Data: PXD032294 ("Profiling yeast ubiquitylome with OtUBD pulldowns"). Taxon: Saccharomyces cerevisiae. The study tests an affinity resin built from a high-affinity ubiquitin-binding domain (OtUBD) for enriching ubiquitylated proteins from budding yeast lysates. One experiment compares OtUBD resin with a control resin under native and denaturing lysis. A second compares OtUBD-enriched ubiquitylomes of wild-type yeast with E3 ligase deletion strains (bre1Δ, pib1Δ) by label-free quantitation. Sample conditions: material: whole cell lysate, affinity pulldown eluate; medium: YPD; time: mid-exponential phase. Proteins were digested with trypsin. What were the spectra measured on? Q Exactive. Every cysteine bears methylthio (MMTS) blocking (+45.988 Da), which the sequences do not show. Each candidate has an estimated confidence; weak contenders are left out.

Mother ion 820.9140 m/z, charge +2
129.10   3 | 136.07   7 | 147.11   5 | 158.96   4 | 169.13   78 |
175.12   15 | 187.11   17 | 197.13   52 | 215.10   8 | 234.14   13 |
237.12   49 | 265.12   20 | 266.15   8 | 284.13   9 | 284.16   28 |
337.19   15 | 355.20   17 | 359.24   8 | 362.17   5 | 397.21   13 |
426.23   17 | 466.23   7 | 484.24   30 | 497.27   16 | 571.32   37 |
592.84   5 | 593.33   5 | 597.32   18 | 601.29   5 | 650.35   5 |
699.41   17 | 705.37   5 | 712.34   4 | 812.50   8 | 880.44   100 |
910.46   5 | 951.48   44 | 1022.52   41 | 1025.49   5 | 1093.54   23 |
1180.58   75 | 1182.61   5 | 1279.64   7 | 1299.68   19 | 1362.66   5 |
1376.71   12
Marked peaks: {"y1-H2O": 129.10, "immonium Y": 136.07, "y1": 147.11, "internal PV-CO": 169.13, "internal VS": 187.11, "internal PV": 197.13, "y2": 234.14, "a2": 237.12, "b2": 265.12, "internal PVS-H2O": 266.15, "internal PVS": 284.16, "internal PVSA": 355.20, "b3": 362.17, "y3": 397.21, "internal PVSAA": 426.23, "y4-H2O": 466.23, "y4": 484.24, "internal PVSAAA": 497.27, "y5": 597.32, "b6-H2O": 601.29, "y6": 712.34, "y8": 880.44, "y9": 951.48, "y10": 1022.52, "y11": 1093.54, "y12": 1180.58, "y13": 1279.64, "y14": 1376.71}
Plausible peptides:
#1 TYPVSAAAPADISYSK | very strong, 99%
Share of listed intensity explained: 80%
Cleavages seen: 13 of 15
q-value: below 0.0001
Source protein: Serine/threonine-protein kinase PSK2 (PSK2, Q08217)
Protein positions: 2-17
Measured neutral mass: 1639.813 Da
Stretches of unproven order: T1-Y2, P9-A10